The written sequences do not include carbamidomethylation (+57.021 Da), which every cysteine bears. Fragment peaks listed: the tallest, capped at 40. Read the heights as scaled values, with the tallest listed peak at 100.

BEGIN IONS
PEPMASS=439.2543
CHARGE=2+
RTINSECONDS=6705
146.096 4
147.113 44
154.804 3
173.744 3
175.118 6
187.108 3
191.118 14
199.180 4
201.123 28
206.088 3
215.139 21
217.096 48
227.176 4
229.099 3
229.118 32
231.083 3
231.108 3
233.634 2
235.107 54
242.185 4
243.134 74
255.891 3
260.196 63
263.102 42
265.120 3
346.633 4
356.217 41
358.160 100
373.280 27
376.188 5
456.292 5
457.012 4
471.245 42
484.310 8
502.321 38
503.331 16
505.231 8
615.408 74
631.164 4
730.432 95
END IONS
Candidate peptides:
  FDIEIIK	secure, 99%
Chemical formula: C42H68N8O12
Error: -1.8 ppm
Bond coverage: 6 of 6
Source protein: FHA domain-containing protein (B9G79_15960, A0A1Z3NBY9)
Organism: Bdellovibrio bacteriovorus
Measured neutral mass: 876.494 Da
Assignments:
mz,ion
147.113,y1
260.196,y2
373.280,y3
502.321,y4
615.408,y5
730.432,y6
263.102,b2
376.188,b3
505.231,b4
242.185,y2-H2O
484.310,y4-H2O
235.107,a2
199.180,internal II-CO
201.123,internal DI-CO
215.139,internal IE-CO
227.176,internal II
229.118,internal DI
243.134,internal IE
356.217,internal IEI
358.160,internal DIE
471.245,internal DIEI

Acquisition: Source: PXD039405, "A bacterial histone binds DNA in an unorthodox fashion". The sample: organism: Bdellovibrio bacteriovorus; material: cells; extract: whole cell extract; method: Q Exactive, HCD, 120 min gradient. The protease here was trypsin. Fragmentation technique: HCD.